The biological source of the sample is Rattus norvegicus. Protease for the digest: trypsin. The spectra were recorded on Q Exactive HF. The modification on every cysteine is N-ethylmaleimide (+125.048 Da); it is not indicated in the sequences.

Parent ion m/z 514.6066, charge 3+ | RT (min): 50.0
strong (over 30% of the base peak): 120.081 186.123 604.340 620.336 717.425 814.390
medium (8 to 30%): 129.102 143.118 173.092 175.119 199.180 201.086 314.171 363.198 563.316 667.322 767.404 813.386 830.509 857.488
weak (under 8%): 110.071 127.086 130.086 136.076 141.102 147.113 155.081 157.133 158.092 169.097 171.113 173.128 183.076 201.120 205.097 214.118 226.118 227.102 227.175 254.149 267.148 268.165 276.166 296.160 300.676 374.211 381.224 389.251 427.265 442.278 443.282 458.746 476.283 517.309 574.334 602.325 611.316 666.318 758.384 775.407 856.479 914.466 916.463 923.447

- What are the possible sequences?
  SNKQGLFFGSLTSR
Confidence: almost certain, 99%

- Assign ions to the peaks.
  - 175.119: y1 +R
- 363.198: y3 +TS
- 476.283: y4 +L
- 563.316: y5 +S
- 620.336: y6 +G
- 767.404: y7 +F
- 914.466: y8 +F
- 775.407: b7
- 158.092: y1-NH3
- 602.325: y6-H2O
- 611.316: b6-NH3
- 758.384: b7-NH3
- 427.265: internal KQGL
- 120.081: imm. F

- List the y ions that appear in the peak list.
  y1, y3, y4, y5, y6, y7 and y8.

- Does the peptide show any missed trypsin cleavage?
  The chain stayed uncut after K3, which makes 1.